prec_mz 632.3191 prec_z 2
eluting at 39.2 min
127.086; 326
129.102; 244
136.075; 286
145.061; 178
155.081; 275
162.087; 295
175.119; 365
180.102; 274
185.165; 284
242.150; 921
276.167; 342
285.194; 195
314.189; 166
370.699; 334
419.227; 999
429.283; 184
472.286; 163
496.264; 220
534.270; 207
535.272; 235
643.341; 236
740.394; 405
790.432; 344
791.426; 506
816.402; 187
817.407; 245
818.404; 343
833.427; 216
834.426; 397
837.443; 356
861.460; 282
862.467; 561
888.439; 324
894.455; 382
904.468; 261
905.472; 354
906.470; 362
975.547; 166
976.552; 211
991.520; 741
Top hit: SGQPGPPPELER
Confidence in the match: near certain
Modifications: none; Formula: C54H86N16O19; Monoisotopic mass: 1262.6255 Da; Mass error: -1.5 ppm; Matched intensity: 29%; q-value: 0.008; Residues the ladder does not order: S1-G2, P4-G5, P8-E11
Annotation:
145.061 → b2
175.119 → y1
370.699 → y6^2
419.227 → y7^2
496.264 → y9^2
643.341 → y5
740.394 → y6
837.443 → y7
991.520 → y9

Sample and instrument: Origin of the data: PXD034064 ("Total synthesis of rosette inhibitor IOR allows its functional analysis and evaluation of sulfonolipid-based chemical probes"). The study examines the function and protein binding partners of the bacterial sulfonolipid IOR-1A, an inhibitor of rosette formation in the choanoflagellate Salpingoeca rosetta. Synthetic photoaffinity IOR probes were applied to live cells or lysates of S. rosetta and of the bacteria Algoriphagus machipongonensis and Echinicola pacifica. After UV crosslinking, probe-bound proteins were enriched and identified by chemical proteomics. The digest was prepared with trypsin.